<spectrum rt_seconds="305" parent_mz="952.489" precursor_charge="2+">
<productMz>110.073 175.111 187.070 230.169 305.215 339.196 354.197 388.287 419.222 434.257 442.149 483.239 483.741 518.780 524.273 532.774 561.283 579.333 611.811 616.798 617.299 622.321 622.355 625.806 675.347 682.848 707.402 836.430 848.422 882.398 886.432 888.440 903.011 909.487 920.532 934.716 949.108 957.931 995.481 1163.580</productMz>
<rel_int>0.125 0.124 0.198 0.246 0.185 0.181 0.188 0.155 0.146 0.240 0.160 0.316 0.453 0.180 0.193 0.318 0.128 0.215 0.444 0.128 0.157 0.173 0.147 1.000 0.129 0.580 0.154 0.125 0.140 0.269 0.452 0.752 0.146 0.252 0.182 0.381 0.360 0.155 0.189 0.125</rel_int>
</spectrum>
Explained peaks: [(882.398, "b_5"), (909.487, "y_5"), (434.257, "b_1"), (995.481, "b_6"), (305.215, "whole tag"), (622.321, "b_3")]
Proposed peptide: [+304.2071]-EMGMEISENQK[+304.2071]
Match confidence: high
Modifications: a TMTpro tag on the N-terminus and a TMTpro tag on K11
Calculated mass: 1902.9676 Da
Intensity explained: 13%
Protein's organism: Homo sapiens
Precursor neutral mass: 1902.963 Da

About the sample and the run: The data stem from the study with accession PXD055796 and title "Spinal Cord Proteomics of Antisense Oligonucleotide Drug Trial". The sample under study is from Homo sapiens. Conditions of this sample: run type: fraction series; material: spinal cord tissue; extract: high-pH reversed-phase peptide fraction; fraction: 58. Protein digestion was performed with trypsin. Fragmentation by HCD; spectra measured on Orbitrap Astral.